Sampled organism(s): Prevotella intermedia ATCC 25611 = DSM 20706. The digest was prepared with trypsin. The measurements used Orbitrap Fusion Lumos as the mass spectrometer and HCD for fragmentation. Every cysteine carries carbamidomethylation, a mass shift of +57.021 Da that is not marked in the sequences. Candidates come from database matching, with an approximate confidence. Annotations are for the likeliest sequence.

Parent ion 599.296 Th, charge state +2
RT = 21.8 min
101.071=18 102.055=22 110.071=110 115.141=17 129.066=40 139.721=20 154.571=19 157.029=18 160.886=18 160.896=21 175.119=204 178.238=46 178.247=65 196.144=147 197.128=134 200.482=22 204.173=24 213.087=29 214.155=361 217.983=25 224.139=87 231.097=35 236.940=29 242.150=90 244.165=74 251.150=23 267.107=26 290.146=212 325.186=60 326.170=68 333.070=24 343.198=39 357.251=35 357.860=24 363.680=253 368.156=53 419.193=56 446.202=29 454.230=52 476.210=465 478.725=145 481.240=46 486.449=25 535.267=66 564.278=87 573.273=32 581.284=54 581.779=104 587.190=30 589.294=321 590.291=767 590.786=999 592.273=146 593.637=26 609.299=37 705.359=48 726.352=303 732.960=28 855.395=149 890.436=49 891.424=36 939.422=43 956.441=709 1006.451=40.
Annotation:
- 175.119: y1
- 290.146: y2
- 419.193: y3
- 476.210: y4
- 589.294: y5
- 726.352: y6
- 363.680: y6^2+
- 855.395: y7
- 956.441: y8
- 478.725: y8^2+
- 535.267: y9^2+
- 242.150: b2
- 343.198: b3
- 609.299: b5
- 939.422: y8-17
- 224.139: b2-18
- 325.186: b3-18
- 326.170: b3-17
- 454.230: b4-18
- 592.273: b5-17
- 705.359: b6-17
- 890.436: b8-18
- 891.424: b8-17
- 1006.451: b9-17
- 101.071: a1
- 214.155: a2
- 590.291: precursor-18^2+
- 590.786: precursor-17^2+
- 213.087: internal TE-18
- 231.097: internal TE
- 251.150: internal HL
- 267.107: internal EH
- 368.156: internal TEH
- 481.240: internal ITEH
- 102.055: imm E
- 110.071: imm H
ID: QITEHLGEDR
Match probability: 99%
Competing matches: -
Modified residues: none | Monoisotopic mass: 1196.5786 Da | Matched intensity: 84% | Backbone bonds with an ion: 9 of 9 | Neutral mass: 1196.577 Da